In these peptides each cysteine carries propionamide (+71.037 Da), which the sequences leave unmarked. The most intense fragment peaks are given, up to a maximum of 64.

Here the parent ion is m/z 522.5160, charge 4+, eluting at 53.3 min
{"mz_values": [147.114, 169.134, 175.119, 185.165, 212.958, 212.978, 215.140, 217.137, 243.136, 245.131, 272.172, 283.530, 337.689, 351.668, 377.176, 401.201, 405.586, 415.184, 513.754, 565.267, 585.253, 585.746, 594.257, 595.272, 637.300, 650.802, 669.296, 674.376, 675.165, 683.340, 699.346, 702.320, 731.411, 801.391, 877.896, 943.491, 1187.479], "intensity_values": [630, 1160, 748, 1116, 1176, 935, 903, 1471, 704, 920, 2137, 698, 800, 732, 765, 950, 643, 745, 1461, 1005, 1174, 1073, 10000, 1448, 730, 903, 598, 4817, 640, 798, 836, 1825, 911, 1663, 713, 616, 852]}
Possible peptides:
#1 REYLHGDNSDIIPTDTIK, probability 90%
Chemical formula: C90H143N25O32
Precursor error: +0.9 ppm
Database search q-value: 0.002
Source protein: Uricase (UOX, Q3MHG7)
Position in protein: 55-72
Neutral mass: 2086.035 Da
Order not shown by the fragments: R1-H5, G6-D10, P13-I17
Peak annotations: 147.114 (y1), 215.140 (int TI), 337.689 (y6 2+), 415.184 (int PTDT), 585.253 (b10-H2O 2+), 585.746 (b10-NH3 2+), 594.257 (b10 2+), 650.802 (b11 2+), 674.376 (y6), 699.346 (b5)

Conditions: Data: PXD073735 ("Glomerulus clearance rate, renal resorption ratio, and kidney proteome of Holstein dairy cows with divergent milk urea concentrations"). Sample source (organism): Bos taurus. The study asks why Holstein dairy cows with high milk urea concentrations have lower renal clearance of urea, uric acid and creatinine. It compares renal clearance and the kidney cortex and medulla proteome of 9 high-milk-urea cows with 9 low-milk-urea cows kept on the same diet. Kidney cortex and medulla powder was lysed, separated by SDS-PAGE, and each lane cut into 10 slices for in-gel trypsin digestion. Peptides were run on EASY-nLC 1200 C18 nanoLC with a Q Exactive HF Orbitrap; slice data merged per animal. Conditions of this sample: strain: German Holstein; material: kidney cortex and medulla; medium: total mixed ration, 15% crude protein. The proteins underwent trypsin digestion. Tandem mass spectra were obtained on Q Exactive HF.